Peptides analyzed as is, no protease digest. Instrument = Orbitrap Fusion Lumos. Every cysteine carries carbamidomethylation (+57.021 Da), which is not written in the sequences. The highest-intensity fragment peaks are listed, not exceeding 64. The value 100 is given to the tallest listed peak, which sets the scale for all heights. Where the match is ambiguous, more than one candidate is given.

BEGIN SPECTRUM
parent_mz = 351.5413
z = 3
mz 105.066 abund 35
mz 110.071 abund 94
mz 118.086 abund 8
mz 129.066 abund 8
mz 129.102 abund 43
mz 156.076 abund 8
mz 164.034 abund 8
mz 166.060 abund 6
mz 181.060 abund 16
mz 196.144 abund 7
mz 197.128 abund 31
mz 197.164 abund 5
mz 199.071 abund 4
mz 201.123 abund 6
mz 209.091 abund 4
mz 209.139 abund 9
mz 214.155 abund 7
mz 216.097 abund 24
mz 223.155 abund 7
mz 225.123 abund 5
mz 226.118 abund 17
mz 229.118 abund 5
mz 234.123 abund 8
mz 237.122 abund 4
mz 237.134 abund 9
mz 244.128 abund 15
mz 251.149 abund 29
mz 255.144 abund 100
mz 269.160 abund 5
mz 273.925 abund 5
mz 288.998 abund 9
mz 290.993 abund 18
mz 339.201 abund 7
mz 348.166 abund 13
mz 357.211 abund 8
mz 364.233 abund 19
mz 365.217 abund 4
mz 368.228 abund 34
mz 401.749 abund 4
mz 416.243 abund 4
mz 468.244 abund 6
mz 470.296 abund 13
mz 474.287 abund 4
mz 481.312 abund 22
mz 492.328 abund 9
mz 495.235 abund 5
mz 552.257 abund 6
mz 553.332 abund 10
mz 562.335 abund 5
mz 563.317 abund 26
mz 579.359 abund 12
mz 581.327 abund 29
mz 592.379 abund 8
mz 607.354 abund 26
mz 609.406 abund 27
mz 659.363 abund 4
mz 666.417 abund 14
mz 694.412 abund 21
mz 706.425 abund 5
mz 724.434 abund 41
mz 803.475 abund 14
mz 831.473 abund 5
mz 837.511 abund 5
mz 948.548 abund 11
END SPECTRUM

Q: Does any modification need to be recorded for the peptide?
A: No modification to report.

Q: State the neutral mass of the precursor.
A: 1051.602 Da = 3 × (m/z − 1.00728).

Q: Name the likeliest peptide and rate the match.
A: SQIDKLLHV
Match probability: 0.99
Also possible: none close

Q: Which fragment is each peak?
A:
255.144 → y_2
110.071 → imm H
724.434 → y_6
368.228 → y_3
609.406 → y_5
216.097 → b_2
481.312 → y_4
364.233 → internal LLH
470.296 → internal IDKL
948.548 → y_8-NH3
237.134 → y_2-H2O
492.328 → internal KLLH
357.211 → internal IDK
592.379 → y_5-NH3
118.086 → y_1
706.425 → y_6-H2O
837.511 → y_7
199.071 → b_2-NH3
474.287 → y_8-H2O^2+

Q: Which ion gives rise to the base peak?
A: At m/z 255.144: y_2, corresponding to the last 2 residues (HV), charge 1+.